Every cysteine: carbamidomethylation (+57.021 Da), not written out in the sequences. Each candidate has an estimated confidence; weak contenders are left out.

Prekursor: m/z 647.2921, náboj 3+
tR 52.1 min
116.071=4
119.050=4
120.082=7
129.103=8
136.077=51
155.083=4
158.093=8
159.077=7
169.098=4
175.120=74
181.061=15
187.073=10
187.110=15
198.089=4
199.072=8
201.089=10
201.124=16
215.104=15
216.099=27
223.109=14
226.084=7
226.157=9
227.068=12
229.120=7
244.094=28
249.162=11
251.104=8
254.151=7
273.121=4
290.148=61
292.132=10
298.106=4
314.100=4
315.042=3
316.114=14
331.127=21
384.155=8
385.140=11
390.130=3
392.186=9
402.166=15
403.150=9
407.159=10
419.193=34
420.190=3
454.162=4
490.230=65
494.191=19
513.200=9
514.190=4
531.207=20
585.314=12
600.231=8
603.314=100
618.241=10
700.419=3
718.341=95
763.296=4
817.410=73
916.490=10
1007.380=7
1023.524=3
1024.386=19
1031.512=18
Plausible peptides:
1) SQDAESYQN[+0.9840]VVDLAEDR [95%]
Elemental formula: C79H122N22O35
Error: +5.2 ppm
Share of listed intensity explained: 86%
Residues whose order the peaks leave open: S1-Q2, Y7-Q8
Identified fragments:
116.071=4 (unassigned)
119.050=4 (unassigned)
120.082=7 (unassigned)
129.103=8 (unassigned)
136.077=51 (Imm-Y)
155.083=4 (unassigned)
158.093=8 (y1-NH3)
159.077=7 (internal-DA-CO)
169.098=4 (unassigned)
175.120=74 (y1)
181.061=15 (unassigned)
187.073=10 (internal-DA)
187.110=15 (internal-N[+0.9840]V-CO)
198.089=4 (b2-H2O)
199.072=8 (b2-NH3)
201.089=10 (internal-AE)
201.124=16 (internal-DL-CO)
215.104=15 (internal-N[+0.9840]V)
216.099=27 (b2)
223.109=14 (internal-SY-CO)
226.084=7 (unassigned)
226.157=9 (unassigned)
227.068=12 (unassigned)
229.120=7 (internal-DL)
244.094=28 (internal-QD)
249.162=11 (unassigned)
251.104=8 (internal-SY)
254.151=7 (unassigned)
273.121=4 (y2-NH3)
290.148=61 (y2)
292.132=10 (internal-YQ)
298.106=4 (internal-DAE-H2O)
314.100=4 (b3-NH3)
315.042=3 (unassigned)
316.114=14 (internal-DAE)
331.127=21 (b3)
384.155=8 (b4-H2O)
385.140=11 (b4-NH3)
390.130=3 (unassigned)
392.186=9 (unassigned)
402.166=15 (b4)
403.150=9 (internal-DAES)
407.159=10 (internal-YQN[+0.9840])
419.193=34 (y3)
420.190=3 (unassigned)
454.162=4 (unassigned)
490.230=65 (y4)
494.191=19 (internal-SYQN[+0.9840])
513.200=9 (b5-H2O)
514.190=4 (unassigned)
531.207=20 (b5)
585.314=12 (unassigned)
600.231=8 (b6-H2O)
603.314=100 (y5)
618.241=10 (b6)
700.419=3 (unassigned)
718.341=95 (y6)
763.296=4 (b7-H2O)
817.410=73 (y7)
916.490=10 (unassigned)
1007.380=7 (unassigned)
1023.524=3 (unassigned)
1024.386=19 (b9)
1031.512=18 (y9)

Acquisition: The sample was taken from Homo sapiens. Digestion of the proteins employed trypsin. Spectra were acquired by HCD fragmentation.